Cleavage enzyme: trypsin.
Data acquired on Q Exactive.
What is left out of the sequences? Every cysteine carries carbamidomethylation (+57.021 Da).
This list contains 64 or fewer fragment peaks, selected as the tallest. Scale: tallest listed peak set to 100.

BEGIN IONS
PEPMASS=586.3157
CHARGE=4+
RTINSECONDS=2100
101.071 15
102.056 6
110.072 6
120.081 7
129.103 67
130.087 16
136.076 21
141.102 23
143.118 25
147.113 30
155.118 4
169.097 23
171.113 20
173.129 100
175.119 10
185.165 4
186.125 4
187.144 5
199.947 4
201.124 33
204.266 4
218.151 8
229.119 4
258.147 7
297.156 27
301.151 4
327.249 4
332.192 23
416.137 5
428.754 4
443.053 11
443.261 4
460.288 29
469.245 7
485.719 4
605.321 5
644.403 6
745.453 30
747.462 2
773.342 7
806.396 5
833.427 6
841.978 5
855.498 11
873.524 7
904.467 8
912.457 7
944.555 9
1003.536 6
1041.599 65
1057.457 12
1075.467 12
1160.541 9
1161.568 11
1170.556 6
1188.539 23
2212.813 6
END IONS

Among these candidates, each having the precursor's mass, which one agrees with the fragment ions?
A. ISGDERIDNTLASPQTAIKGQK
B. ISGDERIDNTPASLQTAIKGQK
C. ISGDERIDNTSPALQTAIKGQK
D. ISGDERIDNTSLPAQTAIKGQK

It's D: ISGDERIDNTSLPAQTAIKGQK. The matched b and y ions number 8 for A, 8 for B, 9 for C and 11 for D.

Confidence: very strong, 99%
Labelled peaks: 147.113 y1; 332.192 y3; 460.288 y4; 644.403 y6; 745.453 y7; 873.524 y8; 944.555 y9; 1041.599 y10; 201.124 b2; 258.147 b3; 1188.539 b11; 129.103 y1-18; 130.087 y1-17; 443.261 y4-17; 855.498 y8-18; 428.754 y8-17^2+; 1170.556 b11-18; 173.129 a2; 141.102 int. PA-28; 169.097 int. PA; 186.125 int. KG; 229.119 int. ID; 297.156 int. PAQ; 301.151 int. AQT; 101.071 immonium Q; 102.056 immonium E